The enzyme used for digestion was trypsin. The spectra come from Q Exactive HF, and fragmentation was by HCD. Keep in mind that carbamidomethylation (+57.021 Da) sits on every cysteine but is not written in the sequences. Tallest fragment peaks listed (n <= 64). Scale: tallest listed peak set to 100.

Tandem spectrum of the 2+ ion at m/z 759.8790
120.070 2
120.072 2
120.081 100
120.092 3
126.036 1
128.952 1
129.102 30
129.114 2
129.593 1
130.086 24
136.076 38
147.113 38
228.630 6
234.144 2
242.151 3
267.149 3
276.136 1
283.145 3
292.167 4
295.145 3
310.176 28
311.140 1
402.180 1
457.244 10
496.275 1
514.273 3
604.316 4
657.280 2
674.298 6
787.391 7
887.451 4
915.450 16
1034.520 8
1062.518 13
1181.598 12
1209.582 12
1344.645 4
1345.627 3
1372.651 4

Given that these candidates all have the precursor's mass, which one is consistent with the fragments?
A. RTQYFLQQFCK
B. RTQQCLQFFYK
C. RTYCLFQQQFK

It is B, RTQQCLQFFYK. Matched b and y ions per candidate: 2 for A, 11 for B and 2 for C.

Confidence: very strong, 99%
Explained peaks: immonium F 120.081; y1-H2O 129.102; a1 129.114; y1-NH3 130.086; immonium Y 136.076; y1 147.113; int. LQ 242.151; int. FF-CO 267.149; int. QF 276.136; int. FY-CO 283.145; y2-H2O 292.167; int. FF 295.145; y2 310.176; int. FY 311.140; int. QCL 402.180; y3 457.244; b4 514.273; y4 604.316; b5-NH3 657.280; b5 674.298; b6 787.391; a7 887.451; b7 915.450; a8 1034.520; b8 1062.518; b9 1209.582; y10-H2O 1344.645; y10-NH3 1345.627; b10 1372.651